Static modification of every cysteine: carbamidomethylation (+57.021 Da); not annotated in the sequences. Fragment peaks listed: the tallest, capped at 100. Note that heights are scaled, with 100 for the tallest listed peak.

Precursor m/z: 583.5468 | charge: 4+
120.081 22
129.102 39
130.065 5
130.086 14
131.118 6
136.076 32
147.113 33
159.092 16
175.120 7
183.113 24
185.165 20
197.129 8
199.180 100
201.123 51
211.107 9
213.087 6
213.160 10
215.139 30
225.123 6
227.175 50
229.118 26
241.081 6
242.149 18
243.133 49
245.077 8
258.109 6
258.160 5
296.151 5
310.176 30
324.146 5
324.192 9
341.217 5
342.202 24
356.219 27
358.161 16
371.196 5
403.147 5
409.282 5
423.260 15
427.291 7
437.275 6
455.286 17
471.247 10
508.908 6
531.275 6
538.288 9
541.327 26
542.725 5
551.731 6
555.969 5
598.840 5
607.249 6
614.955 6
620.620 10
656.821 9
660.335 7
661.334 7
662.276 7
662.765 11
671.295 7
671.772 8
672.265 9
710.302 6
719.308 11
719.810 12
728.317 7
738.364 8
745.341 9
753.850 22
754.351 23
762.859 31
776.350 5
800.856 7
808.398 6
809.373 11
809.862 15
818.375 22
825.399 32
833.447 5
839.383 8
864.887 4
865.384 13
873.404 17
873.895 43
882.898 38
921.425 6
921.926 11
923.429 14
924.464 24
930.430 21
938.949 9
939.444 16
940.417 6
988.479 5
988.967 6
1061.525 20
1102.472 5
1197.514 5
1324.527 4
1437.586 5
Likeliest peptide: ILEVLQE[-18.0106]PDNHHVSAEDLYK (uncertain); or ILEVLQEPD[-18.0106]NHHVSAEDLYK (uncertain)
The site of the modification is ambiguous.
From protein: Ferric uptake regulation protein (fur, P0A9B1)
Residues: 22-41
Taxon: Escherichia coli
Peaks accounted for (best match): {"a2": 199.180, "int. EV-CO": 201.123, "b2": 227.175, "int. LE": 243.133, "y15-NH3 2+": 873.895, "y1-H2O": 129.102, "y1": 147.113, "imm Y": 136.076, "y7": 825.399, "y13 2+": 762.859, "y2": 310.176, "int. LE-CO": 215.139, "b3": 356.219, "int. EV": 229.118, "y8": 924.464, "int. LEV": 342.202, "y13-NH3 2+": 754.351, "y14 2+": 818.375, "y13-H2O 2+": 753.850, "y16-NH3 2+": 930.430, "int. VL-CO": 185.165, "y9": 1061.525, "int. LQ": 242.149, "b4": 455.286, "y15-H2O 2+": 873.404, "y16 2+ 13C": 939.444, "int. EDL": 358.161, "y3": 423.260, "y14-NH3 2+": 809.862, "y1-NH3": 130.086, "y14-H2O 2+": 809.373, "int. VL": 213.160, "y11 2+": 656.821, "int. LEV-H2O": 324.192, "int. EV-H2O": 211.107, "y16 2+": 938.949, "y4": 538.288, "y6": 738.364, "int. ED": 245.077, "a4": 427.291, "b4-H2O": 437.275, "int. LE-H2O": 225.123, "int. PD": 213.087, "y13 3+": 508.908, "int. SAED": 403.147, "y17 2+": 988.479, "int. VLQ": 341.217}

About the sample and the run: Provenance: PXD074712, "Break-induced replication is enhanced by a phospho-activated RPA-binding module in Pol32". The study covers Escherichia coli and Saccharomyces cerevisiae. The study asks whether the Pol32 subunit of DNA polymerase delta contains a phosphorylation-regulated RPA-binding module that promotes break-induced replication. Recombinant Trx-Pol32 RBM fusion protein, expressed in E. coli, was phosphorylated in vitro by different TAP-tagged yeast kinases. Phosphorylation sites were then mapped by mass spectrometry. Sample details: material: recombinant Trx-Pol32 RBM (aa 248-264) fusion protein expressed in E. coli; treatment: in vitro kinase reaction with TAP-tagged Cdc7. enzyme=trypsin. For these measurements the instrument was Orbitrap Exploris 480 and fragmentation was done by HCD.